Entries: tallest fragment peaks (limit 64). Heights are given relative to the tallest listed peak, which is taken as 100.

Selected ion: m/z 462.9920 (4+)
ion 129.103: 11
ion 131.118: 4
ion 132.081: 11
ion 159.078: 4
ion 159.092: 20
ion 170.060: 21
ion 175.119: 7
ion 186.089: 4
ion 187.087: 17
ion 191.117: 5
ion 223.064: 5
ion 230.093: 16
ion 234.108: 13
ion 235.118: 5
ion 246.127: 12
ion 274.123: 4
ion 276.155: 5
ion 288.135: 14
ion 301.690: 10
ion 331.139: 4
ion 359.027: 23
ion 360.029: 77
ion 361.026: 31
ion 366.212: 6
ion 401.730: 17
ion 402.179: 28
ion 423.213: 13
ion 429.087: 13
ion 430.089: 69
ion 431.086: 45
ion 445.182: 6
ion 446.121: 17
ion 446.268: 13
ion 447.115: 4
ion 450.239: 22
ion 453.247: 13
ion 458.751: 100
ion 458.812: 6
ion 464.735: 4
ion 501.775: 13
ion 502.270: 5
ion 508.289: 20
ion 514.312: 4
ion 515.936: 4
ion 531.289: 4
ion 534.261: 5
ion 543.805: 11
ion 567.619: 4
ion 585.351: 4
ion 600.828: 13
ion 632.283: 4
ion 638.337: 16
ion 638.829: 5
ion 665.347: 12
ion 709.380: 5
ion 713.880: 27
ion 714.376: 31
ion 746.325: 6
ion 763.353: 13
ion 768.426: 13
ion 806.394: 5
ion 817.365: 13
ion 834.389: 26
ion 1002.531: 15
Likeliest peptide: WVHPENAVNAEASLRR
Posterior probability: 0.99
Modifications: none
Calculated monoisotopic mass: 1847.9391 Da
Precursor mass error: -0.1 ppm
Matched intensity: 39%
Ions assigned:
159.09 → W immonium
175.12 → y1
301.69 → y5^2+
366.21 → y6^2+
401.73 → y7^2+
423.21 → b3
450.24 → y8-NH3^2+
458.75 → y8^2+
508.29 → y9^2+
514.31 → y4-NH3
543.81 → y10^2+
585.35 → y5-NH3
600.83 → y11^2+
665.35 → y12^2+
713.88 → y13^2+
714.38 → y13^2+ isotope
746.33 → b6-NH3
763.35 → b6
806.39 → a7
817.37 → b7-NH3
834.39 → b7

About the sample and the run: Sampled organism(s): Homo sapiens. Recorded for this sample: strain: U2OS; extract: His10-SUMO-2 conjugate purification (denaturing). The proteins were cleaved with trypsin. Fragmentation was done with HCD.